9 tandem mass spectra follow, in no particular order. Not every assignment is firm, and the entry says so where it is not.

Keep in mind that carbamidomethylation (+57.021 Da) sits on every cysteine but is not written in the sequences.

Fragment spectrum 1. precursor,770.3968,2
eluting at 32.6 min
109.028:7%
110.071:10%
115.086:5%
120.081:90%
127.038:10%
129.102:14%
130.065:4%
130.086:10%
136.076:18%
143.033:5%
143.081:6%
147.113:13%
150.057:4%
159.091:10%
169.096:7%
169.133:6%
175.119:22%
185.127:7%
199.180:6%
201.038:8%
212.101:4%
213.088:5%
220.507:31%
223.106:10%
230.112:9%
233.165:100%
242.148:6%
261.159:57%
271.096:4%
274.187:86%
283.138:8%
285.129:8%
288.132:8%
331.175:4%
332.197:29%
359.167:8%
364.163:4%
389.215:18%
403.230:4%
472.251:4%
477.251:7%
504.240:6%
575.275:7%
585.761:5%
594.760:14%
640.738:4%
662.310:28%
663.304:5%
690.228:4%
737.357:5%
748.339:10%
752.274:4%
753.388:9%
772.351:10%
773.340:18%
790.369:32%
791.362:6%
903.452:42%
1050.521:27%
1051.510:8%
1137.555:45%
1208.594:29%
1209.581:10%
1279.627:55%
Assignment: FIAASFIQSADDVR [99%]
Interpreted peaks: 115.086 int AA-CO, 120.081 Imm-F, 143.081 int AA, 175.119 y1, 185.127 int IA, 212.101 int AAS-H2O, 230.112 int AAS, 233.165 a2, 242.148 int IQ, 261.159 b2, 274.187 y2, 332.197 b3, 389.215 y3, 403.230 b4, 472.251 b5-H2O, 504.240 y4, 575.275 y5, 662.310 y6, 772.351 y7-H2O, 773.340 y7-NH3, 790.369 y7, 903.452 y8, 1050.521 y9, 1137.555 y10, 1208.594 y11, 1279.627 y12

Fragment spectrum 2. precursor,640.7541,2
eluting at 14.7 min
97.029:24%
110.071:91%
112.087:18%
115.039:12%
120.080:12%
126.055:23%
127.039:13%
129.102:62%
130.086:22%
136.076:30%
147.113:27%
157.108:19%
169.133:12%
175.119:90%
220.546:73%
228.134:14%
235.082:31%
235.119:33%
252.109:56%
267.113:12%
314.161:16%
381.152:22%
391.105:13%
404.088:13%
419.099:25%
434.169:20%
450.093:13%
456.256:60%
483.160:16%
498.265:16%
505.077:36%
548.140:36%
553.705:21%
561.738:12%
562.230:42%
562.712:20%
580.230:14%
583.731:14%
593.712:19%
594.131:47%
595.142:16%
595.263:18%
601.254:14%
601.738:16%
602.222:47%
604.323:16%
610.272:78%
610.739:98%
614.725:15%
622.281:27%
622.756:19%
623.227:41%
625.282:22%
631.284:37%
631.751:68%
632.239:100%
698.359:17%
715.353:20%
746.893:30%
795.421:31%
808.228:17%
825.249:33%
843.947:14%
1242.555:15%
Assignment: NHEEEMNALR with a calcium ion in place of two protons (+37.947 Da); the site is not settled [90%]
Interpreted peaks: 110.071 Imm-H, 112.087 Imm-R-NH3, 157.108 y1-H2O, 175.119 y1, 235.082 b2-NH3, 252.109 b2, 391.105 a3, 419.099 b3, 456.256 y4-NH3, 548.140 b4, 583.731 y9^2+, 604.323 y5, 631.751 precursor-H2O^2+, 632.239 precursor-NH3^2+, 715.353 y6-H2O, 808.228 b6

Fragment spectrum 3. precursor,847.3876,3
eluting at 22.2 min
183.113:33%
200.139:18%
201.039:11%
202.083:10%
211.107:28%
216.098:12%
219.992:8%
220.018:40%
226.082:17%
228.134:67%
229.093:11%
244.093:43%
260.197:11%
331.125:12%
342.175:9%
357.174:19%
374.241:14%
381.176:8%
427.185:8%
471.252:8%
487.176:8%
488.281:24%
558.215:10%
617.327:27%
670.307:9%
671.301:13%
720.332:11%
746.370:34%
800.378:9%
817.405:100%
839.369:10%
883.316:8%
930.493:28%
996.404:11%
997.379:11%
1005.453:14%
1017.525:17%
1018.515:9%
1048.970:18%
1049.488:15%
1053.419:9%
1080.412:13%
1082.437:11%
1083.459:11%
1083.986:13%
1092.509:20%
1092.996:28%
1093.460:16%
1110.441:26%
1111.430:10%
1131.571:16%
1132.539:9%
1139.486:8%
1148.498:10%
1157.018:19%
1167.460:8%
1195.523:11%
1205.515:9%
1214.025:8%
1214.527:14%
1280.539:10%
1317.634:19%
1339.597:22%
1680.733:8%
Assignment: no confident match

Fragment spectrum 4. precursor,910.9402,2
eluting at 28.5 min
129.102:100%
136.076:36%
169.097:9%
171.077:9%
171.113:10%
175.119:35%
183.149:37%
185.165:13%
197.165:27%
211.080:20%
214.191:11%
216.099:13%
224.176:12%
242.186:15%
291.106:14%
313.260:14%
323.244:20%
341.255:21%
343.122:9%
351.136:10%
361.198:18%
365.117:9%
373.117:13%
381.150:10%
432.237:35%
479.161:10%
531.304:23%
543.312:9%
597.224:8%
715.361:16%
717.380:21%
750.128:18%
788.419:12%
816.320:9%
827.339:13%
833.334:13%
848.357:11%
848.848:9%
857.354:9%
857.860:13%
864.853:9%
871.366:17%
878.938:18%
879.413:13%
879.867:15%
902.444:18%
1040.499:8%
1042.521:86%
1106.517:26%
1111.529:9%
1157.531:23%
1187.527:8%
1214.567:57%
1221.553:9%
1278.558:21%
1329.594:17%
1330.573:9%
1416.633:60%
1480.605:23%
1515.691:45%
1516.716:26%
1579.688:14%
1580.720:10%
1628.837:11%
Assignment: KIVSDGN[+0.9840]GM[+15.9949]NAWVAWR [99%]
Interpreted peaks: 175.119 y1, 214.191 a2, 224.176 b2-H2O, 242.186 b2, 313.260 a3, 323.244 b3-H2O, 341.255 b3, 361.198 y2, 432.237 y3, 531.304 y4, 543.312 b5, 715.361 b7, 717.380 y5, 788.419 y6, 878.938 precursor-CH4SO^2+, 1040.499 b11-CH4SO, 1042.521 y9-CH4SO, 1106.517 y9, 1214.567 y11-CH4SO, 1221.553 y10, 1278.558 y11, 1329.594 y12-CH4SO, 1416.633 y13-CH4SO, 1515.691 y14-CH4SO, 1579.688 y14

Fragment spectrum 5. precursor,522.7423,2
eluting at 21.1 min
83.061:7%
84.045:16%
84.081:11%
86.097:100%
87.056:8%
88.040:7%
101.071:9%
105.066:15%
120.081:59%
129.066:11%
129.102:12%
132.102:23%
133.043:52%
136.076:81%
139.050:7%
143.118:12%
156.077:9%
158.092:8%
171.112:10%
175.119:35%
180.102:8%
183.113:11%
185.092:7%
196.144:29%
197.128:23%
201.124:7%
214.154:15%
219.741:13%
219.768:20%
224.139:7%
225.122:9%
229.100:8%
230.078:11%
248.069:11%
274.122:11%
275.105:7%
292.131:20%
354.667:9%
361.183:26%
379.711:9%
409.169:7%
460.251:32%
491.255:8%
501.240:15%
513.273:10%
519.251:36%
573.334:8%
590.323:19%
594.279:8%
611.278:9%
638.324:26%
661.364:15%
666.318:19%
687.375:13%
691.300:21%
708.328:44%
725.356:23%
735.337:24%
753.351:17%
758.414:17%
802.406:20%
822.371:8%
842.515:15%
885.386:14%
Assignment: RSTSSFSCL [98%]
Interpreted peaks: 86.097 Imm-L/I, 120.081 Imm-F, 132.102 y1, 133.043 Imm-C(cam), 274.122 y2-H2O, 292.131 y2, 409.169 int SSFS, 491.255 a5, 501.240 b5-H2O, 519.251 b5, 638.324 a6, 666.318 b6, 725.356 a7, 735.337 b7-H2O, 753.351 b7

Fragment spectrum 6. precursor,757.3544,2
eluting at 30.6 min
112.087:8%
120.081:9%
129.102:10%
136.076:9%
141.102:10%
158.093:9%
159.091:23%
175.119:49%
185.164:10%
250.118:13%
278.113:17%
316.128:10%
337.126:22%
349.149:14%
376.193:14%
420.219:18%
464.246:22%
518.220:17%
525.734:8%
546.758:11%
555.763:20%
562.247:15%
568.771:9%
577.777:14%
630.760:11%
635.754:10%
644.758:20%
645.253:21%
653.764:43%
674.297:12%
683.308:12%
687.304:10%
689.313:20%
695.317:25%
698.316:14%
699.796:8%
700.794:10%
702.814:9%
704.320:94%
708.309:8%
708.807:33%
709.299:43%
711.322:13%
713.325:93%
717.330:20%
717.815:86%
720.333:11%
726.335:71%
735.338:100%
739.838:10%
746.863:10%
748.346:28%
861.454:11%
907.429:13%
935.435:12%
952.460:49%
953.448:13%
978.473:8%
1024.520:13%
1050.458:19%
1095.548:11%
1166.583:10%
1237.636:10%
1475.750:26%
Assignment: not identified

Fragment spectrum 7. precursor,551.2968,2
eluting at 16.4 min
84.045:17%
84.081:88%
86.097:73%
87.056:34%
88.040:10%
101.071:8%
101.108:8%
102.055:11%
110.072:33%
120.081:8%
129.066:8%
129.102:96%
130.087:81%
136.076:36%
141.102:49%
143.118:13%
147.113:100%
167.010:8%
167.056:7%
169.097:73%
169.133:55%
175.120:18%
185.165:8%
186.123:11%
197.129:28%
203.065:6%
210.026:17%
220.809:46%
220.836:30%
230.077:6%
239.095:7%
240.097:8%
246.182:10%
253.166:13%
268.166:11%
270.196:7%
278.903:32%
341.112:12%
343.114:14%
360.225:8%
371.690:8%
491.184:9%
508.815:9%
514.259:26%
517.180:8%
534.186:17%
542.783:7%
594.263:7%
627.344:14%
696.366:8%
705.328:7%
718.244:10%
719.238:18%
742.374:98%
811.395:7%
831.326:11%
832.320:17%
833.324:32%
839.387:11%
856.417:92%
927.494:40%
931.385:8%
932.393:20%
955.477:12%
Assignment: LRS[+27.9949]EIDNVK [85%]; something unlisted [15%]
Interpreted peaks: 84.045 Imm-E-H2O, 84.081 Imm-K-NH3, 86.097 Imm-L/I, 87.056 Imm-N, 88.040 Imm-D, 101.108 Imm-K, 102.055 Imm-E, 129.102 y1-H2O, 130.087 y1-NH3, 147.113 y1, 246.182 y2, 253.166 b2-NH3, 270.196 b2, 360.225 y3, 371.690 b6^2+, 514.259 b4, 542.783 precursor-NH3^2+, 627.344 b5, 742.374 b6, 839.387 b7-NH3, 856.417 b7, 927.494 a8, 955.477 b8

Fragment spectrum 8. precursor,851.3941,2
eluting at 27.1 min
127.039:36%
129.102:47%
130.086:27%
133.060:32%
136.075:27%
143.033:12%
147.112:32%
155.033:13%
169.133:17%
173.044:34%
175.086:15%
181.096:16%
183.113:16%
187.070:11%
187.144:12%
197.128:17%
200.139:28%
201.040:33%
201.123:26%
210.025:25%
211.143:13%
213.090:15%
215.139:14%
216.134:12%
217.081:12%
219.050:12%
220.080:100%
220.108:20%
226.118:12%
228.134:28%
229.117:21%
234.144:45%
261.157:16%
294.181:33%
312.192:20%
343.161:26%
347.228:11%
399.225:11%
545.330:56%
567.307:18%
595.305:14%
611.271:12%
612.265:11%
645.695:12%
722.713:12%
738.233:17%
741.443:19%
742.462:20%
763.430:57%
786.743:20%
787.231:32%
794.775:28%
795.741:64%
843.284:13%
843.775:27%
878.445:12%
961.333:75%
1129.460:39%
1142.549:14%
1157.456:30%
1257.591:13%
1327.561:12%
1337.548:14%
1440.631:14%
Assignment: IDDTDTYDPVPTLSK, carrying a sodium ion in place of a proton (+21.982 Da) at an undetermined site [90%]
Interpreted peaks: 129.102 y1-H2O, 130.086 y1-NH3, 136.075 Imm-Y, 147.112 y1, 201.123 a2, 216.134 y2-H2O, 229.117 b2, 234.144 y2, 294.181 int PVP, 312.192 int PTL, 347.228 y3, 399.225 int PTLS, 545.330 y5, 741.443 y7, 878.445 y8, 961.333 b8, 1129.460 a10, 1142.549 y10, 1157.456 b10, 1257.591 y11, 1337.548 b12-H2O

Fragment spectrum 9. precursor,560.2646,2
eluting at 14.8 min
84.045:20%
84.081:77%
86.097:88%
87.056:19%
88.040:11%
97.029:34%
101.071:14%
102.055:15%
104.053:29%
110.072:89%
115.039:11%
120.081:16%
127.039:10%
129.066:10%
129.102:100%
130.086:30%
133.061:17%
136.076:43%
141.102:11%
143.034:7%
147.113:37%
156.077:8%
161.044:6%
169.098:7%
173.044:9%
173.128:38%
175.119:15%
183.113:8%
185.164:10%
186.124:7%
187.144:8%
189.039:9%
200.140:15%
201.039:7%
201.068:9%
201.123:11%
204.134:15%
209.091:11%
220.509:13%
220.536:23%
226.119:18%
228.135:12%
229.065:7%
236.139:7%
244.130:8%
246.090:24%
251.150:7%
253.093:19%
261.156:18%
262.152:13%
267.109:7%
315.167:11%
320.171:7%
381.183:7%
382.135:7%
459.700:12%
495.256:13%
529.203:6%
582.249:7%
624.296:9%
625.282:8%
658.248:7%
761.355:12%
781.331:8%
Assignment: SLHDEFENK as its M+1 isotope [98%]
Interpreted peaks: 84.045 Imm-E-H2O, 84.081 Imm-K-NH3, 86.097 Imm-L/I, 87.056 Imm-N, 88.040 Imm-D, 102.055 Imm-E, 110.072 Imm-H, 120.081 Imm-F, 129.102 y1-H2O, 130.086 y1-NH3, 147.113 y1, 173.128 a2, 183.113 b2-H2O, 201.123 b2, 244.130 y2-NH3, 261.156 y2, 320.171 b3-H2O, 382.135 int HDE, 459.700 y7^2+, 529.203 int HDEF, 582.249 b5, 781.331 y6

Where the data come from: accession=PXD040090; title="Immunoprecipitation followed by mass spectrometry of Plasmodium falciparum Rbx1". Taxonomy: Plasmodium falciparum 3D7. Experimental condition: treatment: Myc-Trap immunoprecipitation; extract: anti-Myc immunoprecipitate eluate. The digest was prepared with trypsin. MS/MS on Q Exactive HF, fragmentation by HCD.